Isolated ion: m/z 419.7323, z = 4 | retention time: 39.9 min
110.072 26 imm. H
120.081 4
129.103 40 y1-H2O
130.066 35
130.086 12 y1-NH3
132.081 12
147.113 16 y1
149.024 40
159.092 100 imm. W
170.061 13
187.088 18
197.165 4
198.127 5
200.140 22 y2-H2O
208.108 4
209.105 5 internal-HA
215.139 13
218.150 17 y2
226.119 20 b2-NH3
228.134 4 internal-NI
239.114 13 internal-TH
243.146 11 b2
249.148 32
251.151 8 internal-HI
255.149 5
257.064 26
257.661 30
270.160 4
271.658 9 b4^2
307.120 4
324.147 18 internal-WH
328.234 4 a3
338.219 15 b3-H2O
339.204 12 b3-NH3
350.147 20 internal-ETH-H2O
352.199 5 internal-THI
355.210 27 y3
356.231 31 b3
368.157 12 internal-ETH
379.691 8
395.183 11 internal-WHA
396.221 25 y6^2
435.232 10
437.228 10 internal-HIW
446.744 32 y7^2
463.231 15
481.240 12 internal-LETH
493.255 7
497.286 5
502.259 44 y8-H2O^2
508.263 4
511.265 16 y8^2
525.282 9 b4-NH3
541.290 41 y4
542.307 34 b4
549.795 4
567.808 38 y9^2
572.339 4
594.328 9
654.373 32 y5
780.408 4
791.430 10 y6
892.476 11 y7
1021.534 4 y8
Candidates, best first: {"KNIWLETHIWHAK": 0.99}
Modifications: none | Elemental formula: C80H118N22O18 | Calculated mass: 1674.8994 Da | Precursor mass error: +0.4 ppm | Protein's organism: Homo sapiens | Observed mass: 1674.900 Da

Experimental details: The sample was obtained from Homo sapiens. Protease: trypsin. These are HCD spectra.